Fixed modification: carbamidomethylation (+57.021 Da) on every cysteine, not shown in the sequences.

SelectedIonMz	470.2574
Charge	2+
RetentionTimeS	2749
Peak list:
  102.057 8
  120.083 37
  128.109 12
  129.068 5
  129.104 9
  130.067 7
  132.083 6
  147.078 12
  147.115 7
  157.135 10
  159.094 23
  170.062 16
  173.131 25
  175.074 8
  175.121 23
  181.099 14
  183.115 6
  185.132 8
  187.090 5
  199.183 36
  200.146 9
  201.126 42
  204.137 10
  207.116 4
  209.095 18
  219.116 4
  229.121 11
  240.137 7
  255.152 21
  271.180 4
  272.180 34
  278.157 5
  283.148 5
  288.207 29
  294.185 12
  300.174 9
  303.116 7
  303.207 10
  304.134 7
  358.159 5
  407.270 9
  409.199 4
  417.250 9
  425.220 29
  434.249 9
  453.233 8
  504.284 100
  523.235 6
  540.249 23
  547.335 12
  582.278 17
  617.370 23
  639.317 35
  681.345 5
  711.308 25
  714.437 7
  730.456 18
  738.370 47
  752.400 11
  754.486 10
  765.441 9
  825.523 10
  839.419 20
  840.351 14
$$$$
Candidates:
#1 SSFAIMVGK (confidence 90%)
Chemical formula: C42H70N10O12S | Mass error: +11.4 ppm | Matched intensity: 13% | Bonds covered: 6 of 8 | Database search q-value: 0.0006 | From protein: Lipid II isoglutaminyl synthase (glutamine-hydrolyzing) subunit MurT (murT, A0AAW9K1L7) | Location: 5-13 | Order taken from the database: F3-A4
Assigned peaks: 120.083 is imm. F, 129.104 is y1-H2O, 147.078 is a2, 147.115 is y1, 175.074 is b2, 204.137 is y2, 303.207 is y3, 304.134 is b3-H2O, 434.249 is y4, 547.335 is y5, 765.441 is y7

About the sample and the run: Conditions of this sample: material: bacterial cells; medium: meat simulation medium; time: exponential growth phase. Digested with trypsin. Peptides were fragmented with HCD and the spectra were recorded on Q Exactive HF-X.